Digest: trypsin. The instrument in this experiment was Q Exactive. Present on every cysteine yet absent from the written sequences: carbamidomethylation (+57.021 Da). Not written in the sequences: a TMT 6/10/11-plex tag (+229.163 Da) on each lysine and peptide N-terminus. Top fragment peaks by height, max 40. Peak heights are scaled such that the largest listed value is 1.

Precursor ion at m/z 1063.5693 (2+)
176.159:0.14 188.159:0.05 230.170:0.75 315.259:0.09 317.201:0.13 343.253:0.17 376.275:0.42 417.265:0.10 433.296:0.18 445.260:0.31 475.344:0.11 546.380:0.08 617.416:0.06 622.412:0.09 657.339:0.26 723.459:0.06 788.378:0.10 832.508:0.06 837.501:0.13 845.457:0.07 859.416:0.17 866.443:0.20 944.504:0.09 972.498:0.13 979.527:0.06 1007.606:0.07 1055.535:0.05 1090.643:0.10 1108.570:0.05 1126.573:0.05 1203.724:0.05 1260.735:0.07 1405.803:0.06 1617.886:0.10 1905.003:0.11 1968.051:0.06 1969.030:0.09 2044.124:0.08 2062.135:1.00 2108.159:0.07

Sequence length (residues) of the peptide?
It contains 15 residues.

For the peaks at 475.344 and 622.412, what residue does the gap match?
The peaks are 147.068 apart, matching phenylalanine (F) with residue mass 147.068.

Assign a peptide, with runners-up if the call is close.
{"SQPDMAIM[Oxidation]AVNTFVK": "almost certain"}

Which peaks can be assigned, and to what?
230.170 [tag ion], 317.201 [b1], 376.275 [y1], 417.265 [a2], 445.260 [b2], 475.344 [y2], 622.412 [y3], 657.339 [b4], 723.459 [y4], 788.378 [b5], 837.501 [y5], 859.416 [b6], 944.504 [a7], 972.498 [b7], 1007.606 [y7], 1055.535 [b8-CH4SO], 1090.643 [y8-CH4SO], 1126.573 [b9-CH4SO], 1203.724 [y9-CH4SO], 1405.803 [y11-CH4SO], 1617.886 [y13-CH4SO]

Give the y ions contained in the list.
y1, y2, y3, y4, y5 and y7.

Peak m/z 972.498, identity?
m/z: 972.498 | Ion: b7 | Description: the first 7 residues (SQPDMAI), charge 1+